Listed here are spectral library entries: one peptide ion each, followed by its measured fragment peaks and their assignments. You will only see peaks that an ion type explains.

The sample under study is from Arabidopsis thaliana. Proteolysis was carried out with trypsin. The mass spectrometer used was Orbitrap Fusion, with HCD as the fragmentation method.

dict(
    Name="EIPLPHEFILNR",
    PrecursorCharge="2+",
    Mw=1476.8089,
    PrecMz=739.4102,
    Mz=np.array([110.071, 175.119, 183.149, 207.124, 211.144, 215.139, 225.123, 235.119, 243.134, 267.109, 272.136, 289.161, 322.175, 340.186, 364.161, 385.220, 402.246, 464.753, 504.272, 511.229, 513.279, 515.328, 569.820, 609.341, 618.347, 624.313, 662.396, 730.405, 737.397, 773.432, 791.438, 798.414, 928.495, 1008.522, 1025.547, 1138.631, 1235.683]),
    intensity=np.array([21, 37, 231, 36, 125, 303, 20, 181, 125, 14, 12, 24, 51, 101, 39, 11, 35, 251, 58, 20, 999, 42, 56, 12, 301, 35, 175, 86, 18, 13, 302, 11, 135, 36, 900, 78, 273]),
    annotation=["imm(H)", "y1", "int(IP-CO)", "int(PH-CO)", "int(IP)", "a2", "b2-H2O", "int(PH)", "b2", "int(HE)", "y2-NH3", "y2", "b3-H2O", "b3", "int(PHE)", "y3-NH3", "y3", "y7^2", "y8-H2O^2", "int(PHEF)", "y8^2", "y4", "y9^2", "y10-H2O^2", "y10^2", "int(PHEFI)", "y5", "precursor-H2O^2", "int(PHEFIL)", "y6-H2O", "y6", "b7-H2O", "y7", "y8-NH3", "y8", "y9", "y10"]
)
Chance of being right: 99%

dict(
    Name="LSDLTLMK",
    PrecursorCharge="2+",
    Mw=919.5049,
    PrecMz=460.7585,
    Mz=np.array([84.081, 86.096, 129.102, 130.086, 147.112, 173.128, 183.113, 187.144, 197.129, 201.123, 215.139, 229.118, 278.154, 312.156, 316.151, 330.167, 391.239, 417.199, 492.283, 512.271, 530.283, 605.370, 720.397, 789.426, 807.427]),
    intensity=np.array([42, 999, 46, 45, 60, 154, 587, 29, 39, 455, 64, 60, 134, 49, 68, 56, 110, 73, 74, 82, 47, 97, 163, 29, 387]),
    annotation=["imm(K-NH3)", "imm(L/I)", "y1-H2O", "y1-NH3", "y1", "a2", "b2-H2O", "int(LT-CO)", "int(LT-H2O)", "b2", "int(LT)", "int(DL)", "y2", "int(DLT-H2O)", "b3", "int(DLT)", "y3", "int(SDLT)", "y4", "b5-H2O", "b5", "y5", "y6", "y7-H2O", "y7"]
)
Chance of being right: 99%

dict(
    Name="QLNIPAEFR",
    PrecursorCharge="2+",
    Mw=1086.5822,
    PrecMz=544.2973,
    Mz=np.array([86.097, 87.056, 101.072, 175.122, 214.158, 224.143, 225.126, 228.136, 242.153, 298.146, 310.168, 322.193, 338.187, 339.172, 356.199, 451.275, 522.272, 535.302, 602.304, 619.330, 732.416, 829.439, 846.461]),
    intensity=np.array([87, 35, 38, 47, 134, 64, 117, 38, 84, 38, 58, 140, 113, 252, 93, 51, 58, 197, 41, 999, 111, 47, 354]),
    annotation=["imm(L/I)", "imm(N)", "a1", "y1", "a2", "b2-H2O", "b2-NH3", "int(LN)", "b2", "int(PAE)", "y5^2", "y2", "b3-H2O", "b3-NH3", "b3", "b4-H2O", "y4", "precursor-H2O^2", "y5-NH3", "y5", "y6", "y7-NH3", "y7"]
)
Chance of being right: 99%

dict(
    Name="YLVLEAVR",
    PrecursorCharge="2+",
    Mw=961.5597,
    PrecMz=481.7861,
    Mz=np.array([86.096, 136.075, 143.117, 158.092, 171.112, 175.119, 185.164, 201.087, 213.159, 243.134, 249.159, 257.160, 274.187, 277.154, 294.181, 314.168, 328.196, 342.201, 345.224, 376.223, 413.239, 456.259, 457.238, 474.266, 570.323, 587.350, 686.418, 799.501]),
    intensity=np.array([186, 791, 23, 22, 14, 128, 95, 11, 70, 18, 733, 21, 18, 375, 13, 22, 26, 19, 135, 42, 35, 14, 13, 250, 12, 541, 999, 147]),
    annotation=["imm(L/I)", "imm(Y)", "int(AV-CO)", "y1-NH3", "int(AV)", "y1", "int(LV-CO)", "int(EA)", "int(LV)", "int(LE)", "a2", "y2-NH3", "y2", "b2", "y5^2", "int(LEA)", "y3-NH3", "int(VLE)", "y3", "b3", "int(VLEA)", "y4-H2O", "y4-NH3", "y4", "y5-NH3", "y5", "y6", "y7"]
)
Chance of being right: 99%

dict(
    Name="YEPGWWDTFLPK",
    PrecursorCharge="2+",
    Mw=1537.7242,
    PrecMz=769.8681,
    Mz=np.array([102.055, 120.080, 127.086, 129.102, 136.075, 147.112, 155.081, 159.091, 226.155, 244.107, 244.165, 249.123, 265.118, 293.113, 341.160, 346.139, 357.249, 364.150, 403.162, 477.234, 504.319, 527.238, 546.778, 605.365, 623.815, 642.266, 720.391, 743.312, 906.466, 1092.546, 1149.568, 1246.619]),
    intensity=np.array([35, 98, 51, 95, 597, 94, 224, 429, 163, 75, 999, 28, 616, 286, 302, 50, 157, 47, 47, 49, 50, 110, 77, 188, 858, 269, 323, 67, 541, 259, 454, 400]),
    annotation=["imm(E)", "imm(F)", "int(PG-CO)", "y1-H2O", "imm(Y)", "y1", "int(PG)", "imm(W)", "y2-H2O", "int(GW)", "y2", "int(TF)", "a2", "b2", "int(PGW)", "int(DTF-H2O)", "y3", "int(DTF)", "int(WDT)", "int(DTFL)", "y4", "int(PGWW)", "y8^2", "y5", "y10^2", "int(PGWWD)", "y6", "int(PGWWDT)", "y7", "y8", "y9", "y10"]
)
Chance of being right: 99%

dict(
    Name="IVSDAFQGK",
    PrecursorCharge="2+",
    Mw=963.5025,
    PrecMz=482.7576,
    Mz=np.array([84.044, 86.096, 101.070, 120.081, 129.102, 185.165, 187.108, 203.066, 204.134, 213.160, 274.103, 276.135, 314.180, 315.166, 332.192, 421.172, 479.259, 533.275, 550.298, 665.324, 752.355, 851.424]),
    intensity=np.array([19, 924, 21, 53, 25, 999, 21, 40, 80, 207, 134, 47, 48, 94, 156, 89, 129, 19, 166, 60, 868, 171]),
    annotation=["imm(Q-NH3)", "imm(L/I)", "imm(Q)", "imm(F)", "y1-H2O", "a2", "y2-NH3", "int(SD)", "y2", "b2", "int(SDA)", "int(FQ)", "y3-H2O", "y3-NH3", "y3", "int(SDAF)", "y4", "y5-NH3", "y5", "y6", "y7", "y8"]
)
Chance of being right: 99%